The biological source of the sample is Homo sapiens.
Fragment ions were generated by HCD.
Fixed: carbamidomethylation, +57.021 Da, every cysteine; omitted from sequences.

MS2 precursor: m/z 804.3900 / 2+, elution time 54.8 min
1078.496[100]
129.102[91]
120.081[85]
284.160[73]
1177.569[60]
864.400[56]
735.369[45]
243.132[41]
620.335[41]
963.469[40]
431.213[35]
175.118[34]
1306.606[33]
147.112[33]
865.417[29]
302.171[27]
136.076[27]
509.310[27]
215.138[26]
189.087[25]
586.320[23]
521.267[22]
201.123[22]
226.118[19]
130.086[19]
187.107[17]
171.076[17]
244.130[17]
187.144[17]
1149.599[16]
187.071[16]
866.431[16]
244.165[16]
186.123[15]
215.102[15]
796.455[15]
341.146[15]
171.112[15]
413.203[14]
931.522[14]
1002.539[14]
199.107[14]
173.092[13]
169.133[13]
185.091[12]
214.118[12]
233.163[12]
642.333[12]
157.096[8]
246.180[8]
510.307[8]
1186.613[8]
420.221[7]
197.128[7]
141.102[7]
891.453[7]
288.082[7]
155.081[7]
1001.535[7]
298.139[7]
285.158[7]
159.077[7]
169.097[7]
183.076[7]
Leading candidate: STLEVDVEDVTASSR
Conf.: 0.99
Calculated monoisotopic mass: 1606.7686 Da | Precursor error: -2.0 ppm | Intensity explained: 54% | From protein: Protein THEMIS2 (THEMIS2, Q5TEJ8) | Location: 225-239
Peak labels:
y1 +R: 175.118
y4 +ASS: 420.221
y5 +T: 521.267
y6 +V: 620.335
y7 +D: 735.369
y8 +E: 864.400
y9 +V: 963.469
y10 +D: 1078.496
y11 +V: 1177.569
y12 +E: 1306.606
b2 +ST: 189.087
b3 +L: 302.171
b4 +E: 431.213
b2-H2O: 171.076
b3-H2O: 284.160
b4-H2O: 413.203
internal-TA-H2O: 155.081
internal-AS: 159.077
internal-TA: 173.092
internal-VD-CO: 187.107
internal-TL-CO: 187.144
internal-TL-H2O: 197.128
internal-VT: 201.123
internal-VD: 215.102
internal-TL: 215.138
internal-LE: 243.132